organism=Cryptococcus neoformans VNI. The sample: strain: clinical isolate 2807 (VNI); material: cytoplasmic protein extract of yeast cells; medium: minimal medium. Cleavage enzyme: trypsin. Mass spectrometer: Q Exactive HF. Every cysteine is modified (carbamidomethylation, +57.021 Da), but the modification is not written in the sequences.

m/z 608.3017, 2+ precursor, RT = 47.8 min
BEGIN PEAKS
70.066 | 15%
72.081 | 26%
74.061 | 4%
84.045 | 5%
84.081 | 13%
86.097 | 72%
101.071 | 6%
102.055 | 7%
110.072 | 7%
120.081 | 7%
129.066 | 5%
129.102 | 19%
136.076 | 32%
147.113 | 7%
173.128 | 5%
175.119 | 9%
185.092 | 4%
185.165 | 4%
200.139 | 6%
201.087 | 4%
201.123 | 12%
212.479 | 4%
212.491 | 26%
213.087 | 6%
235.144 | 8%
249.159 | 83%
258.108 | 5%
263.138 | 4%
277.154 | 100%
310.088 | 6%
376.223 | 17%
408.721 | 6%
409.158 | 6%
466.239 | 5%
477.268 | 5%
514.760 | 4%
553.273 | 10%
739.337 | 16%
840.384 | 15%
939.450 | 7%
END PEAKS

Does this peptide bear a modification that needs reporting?
No modifications to list.

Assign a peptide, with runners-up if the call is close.
IYVTGESYAGR (99%)

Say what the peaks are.
175.119 [y1 +R], 466.239 [y4 +YAG], 553.273 [y5 +S], 739.337 [y7 +GE], 840.384 [y8 +T], 939.450 [y9 +V], 277.154 [b2 +IY], 376.223 [b3 +V], 477.268 [b4 +T], 249.159 [a2], 101.071 [internal AG-CO], 129.066 [internal AG], 173.128 [internal VT-CO], 201.123 [internal VT], 235.144 [internal YV-CO], 263.138 [internal YV], 72.081 [imm(V)], 74.061 [imm(T)], 84.045 [imm(E-H2O)], 86.097 [imm(L/I)], 102.055 [imm(E)], 136.076 [imm(Y)]

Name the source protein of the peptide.
Carboxypeptidase (CNAG_00919, J9VTZ8), residues 218 to 228 (other genes whose proteins hold it: 1).

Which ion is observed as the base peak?
Assignment for m/z 277.154: b2, i.e. the first 2 residues (IY), charge 1+.